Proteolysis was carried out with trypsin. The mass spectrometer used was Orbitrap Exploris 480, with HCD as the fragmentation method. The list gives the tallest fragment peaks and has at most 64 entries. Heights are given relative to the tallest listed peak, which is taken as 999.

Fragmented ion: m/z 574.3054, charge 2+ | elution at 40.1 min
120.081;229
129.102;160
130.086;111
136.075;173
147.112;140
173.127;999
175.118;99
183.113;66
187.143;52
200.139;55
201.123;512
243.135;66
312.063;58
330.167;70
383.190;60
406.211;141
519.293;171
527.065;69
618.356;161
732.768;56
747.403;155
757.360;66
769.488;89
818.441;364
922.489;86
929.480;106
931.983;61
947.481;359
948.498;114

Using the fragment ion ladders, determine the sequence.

Taking the precursor at m/z 574.3054 with its charge of 2+, we get a neutral mass of 1146.596 Da.

y series, read from the C-terminus, beginning at water plus a proton (19.018):
y1 147.112: +128.094 = K
y3 406.211: +259.099 = a gap that could be C(+57.02) + V, or M + Q
y4 519.293: +113.082 = L/I
y5 618.356: +99.063 = V
y6 747.403: +129.047 = E
y7 818.441: +71.038 = A
y8 947.481: +129.040 = E
Interval from the last y ion to the full peptide (MH+): 200.12 = a gap that could be L/I + S, or T + V

b ions read from the N-terminal end; the starting point is a proton (1.007):
b2 201.123: +200.116 = a gap that could be L/I + S, or T + V
b3 330.167: +129.044 = E

These steps get as far as [200.116]EAEVL[259.099]K, leaving the gaps open. Mass does not tell L from I, so L stands for either.

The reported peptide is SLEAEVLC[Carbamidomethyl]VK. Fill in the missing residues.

SL accounts for the 200.116 gap (calc. 200.116).
C[Carbamidomethyl]V accounts for the 259.099 gap (calc. 259.099).
The peptide's calculated mass is 1146.595 Da.

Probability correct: 99%
Peak identities:
* 129.102 = y1-H2O
* 130.086 = y1-NH3
* 147.112 = y1
* 173.127 = a2
* 183.113 = b2-H2O
* 201.123 = b2
* 243.135 = LE internal
* 330.167 = b3
* 383.190 = b4-H2O
* 406.211 = y3
* 519.293 = y4
* 618.356 = y5
* 747.403 = y6
* 818.441 = y7
* 929.480 = y8-H2O
* 947.481 = y8